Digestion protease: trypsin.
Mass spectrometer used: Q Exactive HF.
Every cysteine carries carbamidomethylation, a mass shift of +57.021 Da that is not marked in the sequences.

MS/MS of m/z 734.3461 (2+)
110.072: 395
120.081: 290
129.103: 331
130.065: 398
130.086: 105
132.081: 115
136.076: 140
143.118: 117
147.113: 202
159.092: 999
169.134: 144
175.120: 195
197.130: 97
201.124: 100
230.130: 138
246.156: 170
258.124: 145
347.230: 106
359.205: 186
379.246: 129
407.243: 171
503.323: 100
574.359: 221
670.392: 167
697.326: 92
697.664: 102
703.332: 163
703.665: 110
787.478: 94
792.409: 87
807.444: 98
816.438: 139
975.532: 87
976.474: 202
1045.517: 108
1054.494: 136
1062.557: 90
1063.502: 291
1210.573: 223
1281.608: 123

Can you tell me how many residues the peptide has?
12 amino acid residues.

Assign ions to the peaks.
175.120 → y1 +R
359.205 → y3 +PS
816.438 → y7
976.474 → y8 +C
1063.502 → y9 +S
1210.573 → y10 +F
1281.608 → y11 +A
258.124 → b2 +WA
230.130 → a2
120.081 → immonium F
159.092 → immonium W

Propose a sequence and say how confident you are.
- WAFSCGTWLPSR | almost certain, 99%

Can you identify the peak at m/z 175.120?
m/z 175.120 represents y1, namely the last residue (R), charge 1+.

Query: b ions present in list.
b2.